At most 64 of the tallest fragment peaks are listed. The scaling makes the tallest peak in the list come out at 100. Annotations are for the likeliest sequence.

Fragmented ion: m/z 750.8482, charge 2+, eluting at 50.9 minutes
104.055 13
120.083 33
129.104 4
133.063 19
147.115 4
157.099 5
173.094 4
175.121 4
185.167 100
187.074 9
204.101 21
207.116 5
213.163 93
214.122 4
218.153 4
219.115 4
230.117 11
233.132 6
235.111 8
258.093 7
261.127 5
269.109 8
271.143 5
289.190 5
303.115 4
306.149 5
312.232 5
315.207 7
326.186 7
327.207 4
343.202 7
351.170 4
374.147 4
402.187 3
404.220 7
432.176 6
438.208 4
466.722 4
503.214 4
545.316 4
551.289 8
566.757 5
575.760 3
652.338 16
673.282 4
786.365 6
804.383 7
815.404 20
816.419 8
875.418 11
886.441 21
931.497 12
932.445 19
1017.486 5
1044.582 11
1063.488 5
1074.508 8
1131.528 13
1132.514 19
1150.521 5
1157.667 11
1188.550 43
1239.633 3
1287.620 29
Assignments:
y_1: 133.063
y_2: 204.101
y_3: 351.170
b_2: 269.109
b_3: 432.176
b_4: 503.214
b_7: 804.383
b_8: 875.418
b_8 2+: 438.208
b_9: 932.445
b_9 2+: 466.722
b_10: 1063.488
b_11: 1150.521
b_11 2+: 575.760
y_2-NH3: 187.074
b_6-H2O: 673.282
b_7-H2O: 786.365
b_11-H2O: 1132.514
b_11-H2O 2+: 566.757
internal SFA: 306.149
internal TLAG: 343.202
immonium M: 104.055
immonium F: 120.083
Peptide call: MHYASTLAGMSFAN
Certainty: 99%
Modifications: none
Calculated mass: 1499.6537 Da
Error: +18.7 ppm
Explained intensity: 29%
Backbone bonds with an ion: 10 of 13
Protein match: Aldehyde-alcohol dehydrogenase (adhE, A0AB35G039)
Precursor neutral mass: 1499.682 Da
Residues whose order the peaks leave open: M1-H2, S5-L7

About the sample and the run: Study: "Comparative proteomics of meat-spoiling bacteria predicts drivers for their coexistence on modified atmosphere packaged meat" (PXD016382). For digestion, trypsin was used. Fragmentation by HCD; spectra measured on Q Exactive HF-X.